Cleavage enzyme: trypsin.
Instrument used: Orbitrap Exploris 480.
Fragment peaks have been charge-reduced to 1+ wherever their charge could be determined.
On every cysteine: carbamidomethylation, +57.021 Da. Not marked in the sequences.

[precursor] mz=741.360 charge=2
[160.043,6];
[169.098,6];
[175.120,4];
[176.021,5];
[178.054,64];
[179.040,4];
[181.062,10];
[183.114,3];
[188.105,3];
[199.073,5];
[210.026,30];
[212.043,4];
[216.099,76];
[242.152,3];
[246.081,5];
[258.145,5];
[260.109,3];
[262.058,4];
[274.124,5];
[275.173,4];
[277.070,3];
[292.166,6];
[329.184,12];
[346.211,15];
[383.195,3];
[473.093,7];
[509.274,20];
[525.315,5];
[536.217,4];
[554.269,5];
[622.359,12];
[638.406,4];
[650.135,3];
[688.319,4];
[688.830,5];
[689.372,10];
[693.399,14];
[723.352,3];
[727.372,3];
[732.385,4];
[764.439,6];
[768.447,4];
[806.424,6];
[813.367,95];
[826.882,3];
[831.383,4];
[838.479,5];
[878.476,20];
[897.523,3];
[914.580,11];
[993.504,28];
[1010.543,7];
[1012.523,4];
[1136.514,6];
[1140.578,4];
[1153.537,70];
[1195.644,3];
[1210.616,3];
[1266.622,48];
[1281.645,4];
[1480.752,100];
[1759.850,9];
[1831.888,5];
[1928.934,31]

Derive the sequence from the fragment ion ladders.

The precursor at m/z 741.360, charge 2+, has a neutral mass of 1480.705 Da.

y series from the C-terminal end, starting value H2O + H+ (19.018):
y2 275.173: +256.155 = a gap that fits K + Q (order open)
y3 346.211: +71.038 = A
y4 509.274: +163.063 = Y
y5 622.359: +113.085 = L/I
y6 693.399: +71.040 = A
y7 764.439: +71.040 = A
y8 878.476: +114.037 = N
y9 993.504: +115.028 = D
y10 1153.537: +160.033 = C(+57.02)
y11 1266.622: +113.085 = L/I
Going from the last y ion to the whole peptide (MH+): 215.09 = a gap that fits N + T, or Q + S (order open)

b fragments, read from the N-terminus, starting with one proton (1.007):
b2 216.099: +215.092 = a gap that fits N + T, or Q + S (order open)
b3 329.184: +113.085 = L/I
b 1136.514: +807.330 = residues left unassigned
From the final b ion to the full peptide (MH+, water subtracted): 327.19 = residues left unassigned

Combined: <215.092>LCDNAALYA<256.155>. These steps give only the mass of each gap. Leu and Ile weigh the same, so both are written L.

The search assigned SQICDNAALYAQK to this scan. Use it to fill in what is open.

215.092: SQ, 215.091 by calculation
256.155: QK, 256.154 by calculation
Peptide mass: 1480.698 Da (calculated).

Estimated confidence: 0.99
Matched peaks: b2 216.099, y10 1153.537, y11 1266.622, y9 993.504, y4 509.274, y8 878.476, y3 346.211, y6 693.399, b3 329.184, y5 622.359, y7 764.439, b10 1136.514, b2-NH3 199.073, y2-NH3 258.145, int(IC) 274.124, y2 275.173, int(QI) 242.152, a2 188.105